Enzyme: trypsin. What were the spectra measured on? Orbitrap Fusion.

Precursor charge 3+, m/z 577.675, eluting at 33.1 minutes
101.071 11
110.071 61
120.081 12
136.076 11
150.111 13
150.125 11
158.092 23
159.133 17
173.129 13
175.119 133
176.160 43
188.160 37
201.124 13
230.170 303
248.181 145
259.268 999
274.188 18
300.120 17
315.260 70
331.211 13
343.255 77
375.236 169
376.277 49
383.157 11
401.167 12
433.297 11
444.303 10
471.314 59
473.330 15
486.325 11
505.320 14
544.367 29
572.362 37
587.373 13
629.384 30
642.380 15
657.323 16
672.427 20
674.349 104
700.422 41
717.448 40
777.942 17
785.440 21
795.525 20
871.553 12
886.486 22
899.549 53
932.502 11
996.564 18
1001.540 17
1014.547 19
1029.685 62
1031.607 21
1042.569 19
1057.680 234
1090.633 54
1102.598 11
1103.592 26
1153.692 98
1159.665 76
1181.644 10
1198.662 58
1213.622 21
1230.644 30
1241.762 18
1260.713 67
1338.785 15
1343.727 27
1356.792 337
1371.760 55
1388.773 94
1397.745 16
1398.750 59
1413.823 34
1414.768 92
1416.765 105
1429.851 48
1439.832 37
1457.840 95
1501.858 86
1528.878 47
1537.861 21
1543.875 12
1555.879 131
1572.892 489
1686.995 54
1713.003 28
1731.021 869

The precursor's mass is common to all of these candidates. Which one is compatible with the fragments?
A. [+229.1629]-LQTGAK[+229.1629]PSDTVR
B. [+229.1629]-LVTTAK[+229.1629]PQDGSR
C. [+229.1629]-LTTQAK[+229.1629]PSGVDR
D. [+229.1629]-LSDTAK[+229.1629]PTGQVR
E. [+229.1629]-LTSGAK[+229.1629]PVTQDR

Option A.

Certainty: near certain, 99%
Peak assignments: Imm-Q = 101.071; y1-NH3 = 158.092; y1 = 175.119; tag ion = 230.170; y2 = 274.188; int PSD = 300.120; a1 = 315.260; b1 = 343.255; y3 = 375.236; int PSDT = 401.167; b2 = 471.314; int GAK[+229.1629] = 486.325; a3 = 544.367; b3 = 572.362; int TGAK[+229.1629] = 587.373; b4 = 629.384; y6-NH3 = 657.323; a5 = 672.427; y6 = 674.349; b5 = 700.422; a6 = 1029.685; y7 = 1031.607; b6 = 1057.680; y9 = 1159.665; b8 = 1241.762; y10 = 1260.713; b9-H2O = 1338.785; b9 = 1356.792; y11 = 1388.773; a10 = 1429.851; b10-H2O = 1439.832; b10 = 1457.840; prec = 1731.021